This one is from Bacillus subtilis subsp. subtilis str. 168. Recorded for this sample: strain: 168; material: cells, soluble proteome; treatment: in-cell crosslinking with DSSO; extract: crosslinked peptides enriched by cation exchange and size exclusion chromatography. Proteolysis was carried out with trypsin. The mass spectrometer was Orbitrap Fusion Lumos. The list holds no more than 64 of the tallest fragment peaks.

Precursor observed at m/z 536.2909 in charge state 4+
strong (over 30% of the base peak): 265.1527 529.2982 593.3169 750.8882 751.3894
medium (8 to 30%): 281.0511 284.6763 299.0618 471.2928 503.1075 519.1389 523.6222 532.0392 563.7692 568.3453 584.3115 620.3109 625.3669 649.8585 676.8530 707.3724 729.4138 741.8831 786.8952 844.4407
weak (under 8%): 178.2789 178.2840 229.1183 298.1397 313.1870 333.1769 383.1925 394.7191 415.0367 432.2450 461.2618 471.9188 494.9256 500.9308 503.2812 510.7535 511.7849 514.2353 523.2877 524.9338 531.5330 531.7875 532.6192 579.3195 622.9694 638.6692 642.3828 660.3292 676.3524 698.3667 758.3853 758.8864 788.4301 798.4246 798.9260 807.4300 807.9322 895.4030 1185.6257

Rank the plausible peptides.
ATKHEQILTYIDSLPVGEK, very high

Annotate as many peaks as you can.
229.1183: ID internal | 265.1527: y5^2+ | 333.1769: y3 | 383.1925: PVGE internal | 432.2450: y4 | 461.2618: b8^2+ | 471.9188: b12^3+ | 500.9308: b13^3+ | 511.7849: b9^2+ | 529.2982: y5 | 531.7875: precursor-H2O^4+ | 532.0392: precursor-NH3^4+ | 584.3115: b10-H2O^2+ | 593.3169: b10^2+ | 642.3828: y6 | 649.8585: b11^2+ | 698.3667: b12-H2O^2+ | 707.3724: b12^2+ | 729.4138: y7 | 741.8831: b13-H2O^2+ | 750.8882: b13^2+ | 751.3894: b13^2+ 13C | 788.4301: y14^2+ | 798.4246: b14-H2O^2+ | 798.9260: b14-H2O^2+ 13C | 807.4300: b14^2+ | 807.9322: b14^2+ 13C | 844.4407: y8 | 1185.6257: b10

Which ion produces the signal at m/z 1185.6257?
The peak at m/z 1185.6257 is b10: the first 10 residues (ATKHEQILTY), charge 1+.

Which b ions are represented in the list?
b8, b9, b10, b11, b12, b13 and b14.

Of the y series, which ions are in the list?
y3, y4, y5, y6, y7, y8 and y14.